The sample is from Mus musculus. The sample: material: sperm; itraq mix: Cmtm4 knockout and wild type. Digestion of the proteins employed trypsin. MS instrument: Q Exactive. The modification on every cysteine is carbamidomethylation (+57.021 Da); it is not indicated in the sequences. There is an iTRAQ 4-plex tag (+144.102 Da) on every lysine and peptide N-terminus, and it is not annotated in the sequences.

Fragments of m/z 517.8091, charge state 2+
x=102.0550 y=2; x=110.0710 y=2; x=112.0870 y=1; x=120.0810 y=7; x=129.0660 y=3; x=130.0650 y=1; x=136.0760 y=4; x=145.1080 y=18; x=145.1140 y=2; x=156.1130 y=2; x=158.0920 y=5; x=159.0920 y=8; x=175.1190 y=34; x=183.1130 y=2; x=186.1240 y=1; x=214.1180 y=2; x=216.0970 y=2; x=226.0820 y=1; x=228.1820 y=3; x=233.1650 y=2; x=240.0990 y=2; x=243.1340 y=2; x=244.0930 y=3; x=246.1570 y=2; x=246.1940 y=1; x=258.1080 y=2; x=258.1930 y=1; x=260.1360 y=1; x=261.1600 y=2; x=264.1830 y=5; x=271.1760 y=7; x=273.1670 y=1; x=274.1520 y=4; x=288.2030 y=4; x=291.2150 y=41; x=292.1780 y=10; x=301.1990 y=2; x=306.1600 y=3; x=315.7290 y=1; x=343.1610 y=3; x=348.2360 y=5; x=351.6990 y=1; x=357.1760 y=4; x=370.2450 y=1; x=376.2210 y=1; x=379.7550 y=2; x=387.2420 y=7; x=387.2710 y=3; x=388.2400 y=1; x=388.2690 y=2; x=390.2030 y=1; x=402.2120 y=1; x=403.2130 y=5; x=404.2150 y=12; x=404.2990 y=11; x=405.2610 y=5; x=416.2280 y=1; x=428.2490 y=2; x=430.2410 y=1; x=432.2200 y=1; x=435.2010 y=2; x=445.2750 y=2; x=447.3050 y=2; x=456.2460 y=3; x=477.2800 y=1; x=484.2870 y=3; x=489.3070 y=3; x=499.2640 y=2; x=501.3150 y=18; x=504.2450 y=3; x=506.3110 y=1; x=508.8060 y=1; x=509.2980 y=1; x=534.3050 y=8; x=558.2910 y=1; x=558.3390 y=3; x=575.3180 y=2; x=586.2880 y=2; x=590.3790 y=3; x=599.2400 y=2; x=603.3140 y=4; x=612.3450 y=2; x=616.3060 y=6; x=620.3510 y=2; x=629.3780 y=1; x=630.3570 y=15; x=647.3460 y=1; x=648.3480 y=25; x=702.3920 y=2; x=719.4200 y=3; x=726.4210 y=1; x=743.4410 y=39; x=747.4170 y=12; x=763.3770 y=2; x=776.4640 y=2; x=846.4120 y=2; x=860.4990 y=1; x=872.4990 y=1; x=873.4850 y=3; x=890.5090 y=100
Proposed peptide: FLQDVLR (0.80)
Fragment ions:
- immonium R-NH3, 112.0870
- immonium F, 120.0810
- cleaved tag, 145.1080
- y1-NH3, 158.0920
- y1, 175.1190
- a1, 264.1830
- y2-NH3, 271.1760
- y2, 288.2030
- b1, 292.1780
- int(QDV), 343.1610
- int(LQD), 357.1760
- y3-NH3, 370.2450
- y3, 387.2710
- b2, 405.2610
- int(LQDV), 456.2460
- y4-H2O, 484.2870
- precursor-H2O++, 508.8060
- precursor-NH3++, 509.2980
- y5-H2O, 612.3450
- a4, 620.3510
- y5, 630.3570
- b4, 648.3480
- a5, 719.4200
- y6-NH3, 726.4210
- y6, 743.4410
- b5, 747.4170
- b6, 860.4990